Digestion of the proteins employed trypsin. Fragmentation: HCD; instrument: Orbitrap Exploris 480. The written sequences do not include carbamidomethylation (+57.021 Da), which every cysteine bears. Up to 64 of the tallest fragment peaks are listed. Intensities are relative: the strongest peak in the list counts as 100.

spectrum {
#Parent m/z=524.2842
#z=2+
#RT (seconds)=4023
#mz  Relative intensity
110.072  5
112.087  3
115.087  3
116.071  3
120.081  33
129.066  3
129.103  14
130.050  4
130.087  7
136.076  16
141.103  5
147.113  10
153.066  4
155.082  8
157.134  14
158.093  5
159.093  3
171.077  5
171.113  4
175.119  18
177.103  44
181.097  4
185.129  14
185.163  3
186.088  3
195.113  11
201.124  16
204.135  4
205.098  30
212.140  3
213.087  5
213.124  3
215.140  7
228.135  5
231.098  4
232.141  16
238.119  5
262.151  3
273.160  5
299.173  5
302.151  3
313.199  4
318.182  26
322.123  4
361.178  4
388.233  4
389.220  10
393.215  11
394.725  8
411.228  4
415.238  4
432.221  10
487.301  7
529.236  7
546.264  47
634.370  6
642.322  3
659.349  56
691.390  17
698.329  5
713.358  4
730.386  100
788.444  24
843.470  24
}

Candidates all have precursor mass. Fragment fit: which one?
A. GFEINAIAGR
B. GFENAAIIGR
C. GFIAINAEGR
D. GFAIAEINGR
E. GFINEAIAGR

C
Per candidate, the matched b and y ions number 5 for A, 4 for B, 10 for C, 6 for D and 8 for E.

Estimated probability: 0.99
Peak labels: y1 +R at 175.12 | y2 +G at 232.14 | y4 +AE at 432.22 | y5 +N at 546.26 | y6 +I at 659.35 | y7 +A at 730.39 | y8 +I at 843.47 | b2 +GF at 205.10 | b3 +I at 318.18 | b4 +A at 389.22 | y1-NH3 at 158.09 | y5-NH3 at 529.24 | y6-NH3 at 642.32 | y7-NH3 at 713.36 | a2 at 177.10 | int(IA-CO) at 157.13 | int(IA) at 185.13 | int(NA) at 186.09 | int(IN) at 228.14 | int(AIN) at 299.17 | R-NH3 immonium at 112.09 | F immonium at 120.08